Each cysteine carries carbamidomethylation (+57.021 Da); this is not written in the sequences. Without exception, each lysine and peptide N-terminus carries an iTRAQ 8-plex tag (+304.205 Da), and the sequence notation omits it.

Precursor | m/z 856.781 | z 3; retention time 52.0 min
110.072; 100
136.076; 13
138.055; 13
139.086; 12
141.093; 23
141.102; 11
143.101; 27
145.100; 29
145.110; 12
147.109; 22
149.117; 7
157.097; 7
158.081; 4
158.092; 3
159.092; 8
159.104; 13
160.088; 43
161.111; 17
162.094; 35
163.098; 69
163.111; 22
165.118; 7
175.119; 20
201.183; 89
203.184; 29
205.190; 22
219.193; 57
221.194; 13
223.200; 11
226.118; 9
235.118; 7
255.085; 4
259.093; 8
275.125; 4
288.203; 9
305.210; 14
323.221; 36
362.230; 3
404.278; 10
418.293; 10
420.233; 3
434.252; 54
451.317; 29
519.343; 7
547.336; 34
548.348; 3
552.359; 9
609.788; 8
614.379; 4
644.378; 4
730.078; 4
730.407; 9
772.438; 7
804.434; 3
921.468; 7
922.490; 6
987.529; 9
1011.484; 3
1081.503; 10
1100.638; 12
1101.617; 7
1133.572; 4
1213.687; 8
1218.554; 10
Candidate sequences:
1. ELPQASGLLHHCCFYK | almost certain, 99%
Mods: only the fixed ones
Elemental formula: C101[13C]14H178N30[15N]2O30S2
Calculated monoisotopic mass: 2567.3238 Da
Intensity explained: 30%
Bonds covered: 12 of 15
Protein: Amine oxidase [copper-containing] 3 (AOC3, Q16853)
Taxon: Homo sapiens
Precursor neutral mass: 2567.321 Da
Labelled peaks: 110.072 (immonium H), 136.076 (immonium Y), 305.210 (cleaved tag), 434.252 (b1), 451.317 (y1), 519.343 (a2), 547.336 (b2), 609.788 (y6²⁺), 614.379 (y2), 644.378 (b3), 772.438 (b4), 921.468 (y4), 987.529 (b7), 1011.484 (y14²⁺), 1081.503 (y5), 1100.638 (b8), 1213.687 (b9), 1218.554 (y6)

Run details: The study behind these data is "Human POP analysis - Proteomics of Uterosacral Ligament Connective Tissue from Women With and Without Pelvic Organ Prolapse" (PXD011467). The sample was obtained from Homo sapiens. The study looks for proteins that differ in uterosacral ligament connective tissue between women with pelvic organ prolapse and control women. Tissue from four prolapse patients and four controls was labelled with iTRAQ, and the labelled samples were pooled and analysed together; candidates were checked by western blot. Sample details: material: uterosacral ligament connective tissue. Proteins were subjected to digestion with trypsin. MS used: Q Exactive.